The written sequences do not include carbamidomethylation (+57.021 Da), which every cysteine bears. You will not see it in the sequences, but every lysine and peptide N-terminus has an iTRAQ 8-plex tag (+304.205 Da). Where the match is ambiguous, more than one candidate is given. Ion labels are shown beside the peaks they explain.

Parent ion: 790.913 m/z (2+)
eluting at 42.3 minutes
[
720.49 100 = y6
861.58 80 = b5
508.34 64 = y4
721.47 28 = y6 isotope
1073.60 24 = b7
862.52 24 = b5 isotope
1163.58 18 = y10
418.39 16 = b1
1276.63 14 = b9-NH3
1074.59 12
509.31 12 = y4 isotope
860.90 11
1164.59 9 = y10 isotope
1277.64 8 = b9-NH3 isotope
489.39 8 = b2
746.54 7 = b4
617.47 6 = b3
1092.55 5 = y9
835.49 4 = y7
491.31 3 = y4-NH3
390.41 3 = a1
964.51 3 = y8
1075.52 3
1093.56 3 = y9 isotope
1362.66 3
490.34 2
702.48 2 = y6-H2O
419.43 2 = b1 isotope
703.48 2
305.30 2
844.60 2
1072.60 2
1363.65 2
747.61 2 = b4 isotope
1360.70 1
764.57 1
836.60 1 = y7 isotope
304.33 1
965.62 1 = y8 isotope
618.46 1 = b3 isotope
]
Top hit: LAQEDPDYGLR
ID confidence: near certain
Mods: only the fixed ones | Monoisotopic mass: 1579.8149 Da | Backbone bonds with an ion: 6 of 10 | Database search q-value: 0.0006 | Protein match: Catalase (Cat, P04762) | Residues: 253-263

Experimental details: The sample was taken from Rattus rattus. Experimental condition: material: INS-1E insulinoma cells; strain: INS-1E. The digest was prepared with trypsin. The instrument was LTQ Orbitrap Velos, and the fragmentation method was CID. Fragment masses are of low resolution, good to about 0.5 m/z.